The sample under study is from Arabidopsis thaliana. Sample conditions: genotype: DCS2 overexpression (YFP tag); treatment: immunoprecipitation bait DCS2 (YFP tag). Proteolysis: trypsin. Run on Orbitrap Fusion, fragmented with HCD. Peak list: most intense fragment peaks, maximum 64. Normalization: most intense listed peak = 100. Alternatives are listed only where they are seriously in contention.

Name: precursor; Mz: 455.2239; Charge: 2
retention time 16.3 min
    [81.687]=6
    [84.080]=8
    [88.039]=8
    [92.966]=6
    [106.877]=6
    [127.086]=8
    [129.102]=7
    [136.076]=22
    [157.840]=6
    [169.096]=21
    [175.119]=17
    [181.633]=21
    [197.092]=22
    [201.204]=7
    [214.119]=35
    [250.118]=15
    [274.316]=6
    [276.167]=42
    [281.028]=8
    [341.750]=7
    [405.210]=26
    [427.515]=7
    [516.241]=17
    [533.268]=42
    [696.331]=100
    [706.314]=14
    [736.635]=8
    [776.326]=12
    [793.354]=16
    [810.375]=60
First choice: VNYQETR, 99%
Molecular formula: C38H60N12O14
Precursor mass error: -2.1 ppm
Bond coverage: 6 of 6
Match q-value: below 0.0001
Fragment ions: 696.331 y5 | 810.375 y6 | 276.167 y2 | 533.268 y4 | 214.119 b2 | 405.210 y3 | 197.092 b2-NH3 | 136.076 Y immonium | 175.119 y1 | 516.241 y4-NH3 | 793.354 y6-NH3